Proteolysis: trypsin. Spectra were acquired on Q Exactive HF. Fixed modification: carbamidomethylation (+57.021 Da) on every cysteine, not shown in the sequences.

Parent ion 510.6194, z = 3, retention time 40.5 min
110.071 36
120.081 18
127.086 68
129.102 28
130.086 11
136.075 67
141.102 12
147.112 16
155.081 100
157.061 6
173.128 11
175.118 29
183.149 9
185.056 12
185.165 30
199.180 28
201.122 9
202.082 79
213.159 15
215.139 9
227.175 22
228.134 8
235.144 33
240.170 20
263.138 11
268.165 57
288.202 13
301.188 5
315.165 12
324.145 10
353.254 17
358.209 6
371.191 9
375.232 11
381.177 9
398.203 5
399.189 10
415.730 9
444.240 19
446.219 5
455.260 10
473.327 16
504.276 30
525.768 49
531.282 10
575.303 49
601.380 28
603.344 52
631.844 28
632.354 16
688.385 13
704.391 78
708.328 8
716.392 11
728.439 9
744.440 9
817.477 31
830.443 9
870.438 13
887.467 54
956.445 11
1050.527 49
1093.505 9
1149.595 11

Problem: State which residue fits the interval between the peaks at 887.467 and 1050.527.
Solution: Difference 163.060, in line with tyrosine (Y) (residue mass 163.063).

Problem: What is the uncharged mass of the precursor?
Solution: (m/z − 1.00728) × 3 = 1528.836 Da.

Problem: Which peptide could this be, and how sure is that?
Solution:
- GPLIVYGNDQGIRK [firm]

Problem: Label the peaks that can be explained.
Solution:
a2+: 127.086
y1-H2O+: 129.102
y1-NH3+: 130.086
imm(Y): 136.075
y1+: 147.112
b2+: 155.081
int. IV-CO: 185.165
int. LI-CO: 199.180
int. IV: 213.159
int. LI: 227.175
int. VY-CO: 235.144
a3+: 240.170
int. VY: 263.138
b3+: 268.165
y5++: 301.188
y7++: 415.730
y8++: 444.240
y9++: 525.768
y10++: 575.303
y5+: 601.380
y11++: 631.844
y12++: 688.385
y7+: 830.443
y8-NH3+: 870.438
y8+: 887.467
y9+: 1050.527
y10+: 1149.595

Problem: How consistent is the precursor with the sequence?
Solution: Error +0.1 ppm vs. calculated m/z 510.6193.

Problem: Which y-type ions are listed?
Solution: y1, y5, y7, y8, y9, y10, y11 and y12.

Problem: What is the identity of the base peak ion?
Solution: The peak at m/z 155.081 comes from b2+, that is, the first 2 residues (GP), charge 1+.

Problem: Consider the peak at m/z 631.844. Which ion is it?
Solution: m/z 631.844 is y11++: the last 11 residues (IVYGNDQGIRK), charge 2+.